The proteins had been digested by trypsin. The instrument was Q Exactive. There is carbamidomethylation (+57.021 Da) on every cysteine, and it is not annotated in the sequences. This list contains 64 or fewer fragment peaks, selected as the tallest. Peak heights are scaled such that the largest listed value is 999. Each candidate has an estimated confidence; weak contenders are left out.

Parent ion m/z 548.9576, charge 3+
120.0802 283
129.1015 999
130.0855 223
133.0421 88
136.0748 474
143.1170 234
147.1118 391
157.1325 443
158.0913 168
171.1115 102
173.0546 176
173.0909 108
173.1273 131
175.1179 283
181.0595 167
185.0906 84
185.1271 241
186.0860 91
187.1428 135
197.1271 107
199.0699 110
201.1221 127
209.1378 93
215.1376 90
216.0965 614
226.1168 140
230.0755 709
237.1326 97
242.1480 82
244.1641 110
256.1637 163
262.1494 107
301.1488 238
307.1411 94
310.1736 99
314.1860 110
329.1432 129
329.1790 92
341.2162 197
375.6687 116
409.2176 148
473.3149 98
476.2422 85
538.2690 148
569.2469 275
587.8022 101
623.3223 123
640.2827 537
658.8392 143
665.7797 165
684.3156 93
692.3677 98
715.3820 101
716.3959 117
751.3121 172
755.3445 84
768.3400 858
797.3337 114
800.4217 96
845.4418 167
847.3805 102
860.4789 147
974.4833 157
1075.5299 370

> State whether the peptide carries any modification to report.
None to report.

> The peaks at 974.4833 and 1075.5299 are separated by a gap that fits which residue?
Here the gap is 101.0466, a match for threonine (T) with its residue mass of 101.0477.

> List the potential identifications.
SQLAAVTEENEGLRK
Certainty: 99%
Close rivals: none

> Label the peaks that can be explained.
129.10: y(1)-H2O | 130.09: y(1)-NH3 | 147.11: y(1) | 199.07: b(2)-NH3 | 216.10: b(2) | 242.15: int(AAV) | 256.16: int(LAA) | 329.18: b(3) | 473.31: y(4) | 538.27: y(9)++ | 587.80: y(10)++ | 623.32: y(11)++ | 658.84: y(12)++ | 715.38: y(13)++ | 716.40: y(6) | 845.44: y(7) | 974.48: y(8) | 1075.53: y(9)

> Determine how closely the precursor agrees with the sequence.
The calculated m/z comes out at 548.9566, for an error of +1.9 ppm.

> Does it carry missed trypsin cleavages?
1 missed, following R14.